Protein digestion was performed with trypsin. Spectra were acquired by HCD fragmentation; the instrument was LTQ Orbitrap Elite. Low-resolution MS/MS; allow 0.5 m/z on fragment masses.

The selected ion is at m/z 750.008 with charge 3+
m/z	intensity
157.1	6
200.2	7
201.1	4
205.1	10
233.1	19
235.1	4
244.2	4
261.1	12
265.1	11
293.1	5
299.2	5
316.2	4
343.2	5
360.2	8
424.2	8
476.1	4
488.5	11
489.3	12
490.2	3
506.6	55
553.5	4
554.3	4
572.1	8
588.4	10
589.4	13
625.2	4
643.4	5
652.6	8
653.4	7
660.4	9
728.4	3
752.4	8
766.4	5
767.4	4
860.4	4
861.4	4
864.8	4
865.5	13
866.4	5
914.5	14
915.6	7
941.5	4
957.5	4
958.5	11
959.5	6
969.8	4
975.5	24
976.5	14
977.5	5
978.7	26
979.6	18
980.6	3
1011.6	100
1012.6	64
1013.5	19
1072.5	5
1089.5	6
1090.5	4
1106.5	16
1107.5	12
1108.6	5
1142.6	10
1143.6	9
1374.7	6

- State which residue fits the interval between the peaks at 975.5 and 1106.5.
  For a gap of 131.0, the match is methionine (M), with residue mass 131.0.

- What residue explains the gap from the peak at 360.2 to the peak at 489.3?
  For a gap of 129.1, the match is glutamate (E), with residue mass 129.0.

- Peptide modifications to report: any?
  No, none to report.

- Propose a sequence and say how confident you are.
  TMENLASNNMMPYYVENVK
Certainty: confident, 98%

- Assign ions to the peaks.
  y8: 1011.6
y8 isotope: 1012.6
y8++: 506.6
b9: 975.5
b2: 233.1
b10: 1106.5
y7: 914.5
b9 isotope: 976.5
b5: 589.4
y4: 489.3
b10 isotope: 1107.5
b9++: 488.5
a2: 205.1
y5: 588.4
y9: 1142.6
b6: 660.4
y3: 360.2
y9++: 572.1
y7 isotope: 915.6
b10-NH3: 1089.5
y3-NH3: 343.2
b9-H2O: 957.5
b8: 861.4
b10-NH3 isotope: 1090.5
b4: 476.1
y4 isotope: 490.2